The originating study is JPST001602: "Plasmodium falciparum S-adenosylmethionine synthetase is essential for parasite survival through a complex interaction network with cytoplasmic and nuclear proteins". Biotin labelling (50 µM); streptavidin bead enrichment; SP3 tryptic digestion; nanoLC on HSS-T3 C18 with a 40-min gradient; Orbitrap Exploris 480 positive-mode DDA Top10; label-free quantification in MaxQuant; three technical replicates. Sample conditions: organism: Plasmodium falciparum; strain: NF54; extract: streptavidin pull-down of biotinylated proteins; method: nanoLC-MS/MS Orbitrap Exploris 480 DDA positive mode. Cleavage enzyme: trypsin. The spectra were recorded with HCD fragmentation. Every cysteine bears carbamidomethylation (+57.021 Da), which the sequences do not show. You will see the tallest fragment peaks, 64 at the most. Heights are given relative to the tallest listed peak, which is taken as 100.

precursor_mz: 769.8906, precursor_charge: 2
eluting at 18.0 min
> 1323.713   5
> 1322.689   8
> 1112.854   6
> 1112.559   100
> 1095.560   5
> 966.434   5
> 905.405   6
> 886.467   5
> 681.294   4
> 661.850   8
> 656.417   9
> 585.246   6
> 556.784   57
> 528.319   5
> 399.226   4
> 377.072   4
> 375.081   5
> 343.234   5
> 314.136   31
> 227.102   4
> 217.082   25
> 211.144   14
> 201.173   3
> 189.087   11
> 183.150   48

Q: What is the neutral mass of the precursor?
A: 1537.767 Da = 2 × (m/z − 1.00728).

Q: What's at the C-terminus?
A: Lysine, K.

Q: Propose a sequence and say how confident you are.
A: SEPIPEDDKNAPVK
Match confidence: 99%

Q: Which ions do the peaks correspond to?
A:
- 343.234: y3
- 528.319: y5
- 656.417: y6
- 886.467: y8
- 1112.559: y10
- 556.784: y10^2+
- 1322.689: y12
- 661.850: y12^2+
- 217.082: b2
- 314.136: b3
- 189.087: a2
- 183.150: internal-PI-28
- 211.144: internal-PI
- 227.102: internal-EP

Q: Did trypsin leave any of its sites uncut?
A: 1, namely after K9.